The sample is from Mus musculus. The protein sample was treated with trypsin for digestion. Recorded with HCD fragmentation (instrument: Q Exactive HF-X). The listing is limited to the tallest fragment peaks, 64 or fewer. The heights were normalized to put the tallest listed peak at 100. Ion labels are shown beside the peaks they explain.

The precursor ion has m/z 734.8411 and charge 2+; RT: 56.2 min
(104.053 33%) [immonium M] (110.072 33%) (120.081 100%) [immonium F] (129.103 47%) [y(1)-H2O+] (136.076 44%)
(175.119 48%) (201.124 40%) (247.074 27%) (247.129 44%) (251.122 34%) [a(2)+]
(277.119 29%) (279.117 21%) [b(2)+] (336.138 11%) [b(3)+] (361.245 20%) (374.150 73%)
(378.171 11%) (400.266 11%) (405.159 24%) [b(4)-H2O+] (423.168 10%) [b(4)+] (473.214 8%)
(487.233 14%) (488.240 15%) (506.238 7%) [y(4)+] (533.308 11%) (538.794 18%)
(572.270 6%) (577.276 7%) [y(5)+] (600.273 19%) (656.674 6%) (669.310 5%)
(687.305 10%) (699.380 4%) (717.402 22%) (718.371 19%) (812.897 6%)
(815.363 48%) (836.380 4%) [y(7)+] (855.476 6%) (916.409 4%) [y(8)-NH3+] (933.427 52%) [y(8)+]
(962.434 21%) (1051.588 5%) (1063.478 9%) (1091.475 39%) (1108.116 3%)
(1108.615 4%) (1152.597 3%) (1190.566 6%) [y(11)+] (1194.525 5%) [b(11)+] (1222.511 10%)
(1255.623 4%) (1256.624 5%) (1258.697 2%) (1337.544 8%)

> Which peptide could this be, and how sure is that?
MFGSIPMQACQQK (confidence 99%)

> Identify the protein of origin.
Zinc finger CCHC domain-containing protein 8 (Zcchc8, Q9CYA6), residues 386 to 398.

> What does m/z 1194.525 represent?
Peak at m/z 1194.525, assigned b(11)+: the first 11 residues (MFGSIPMQACQ), charge 1+.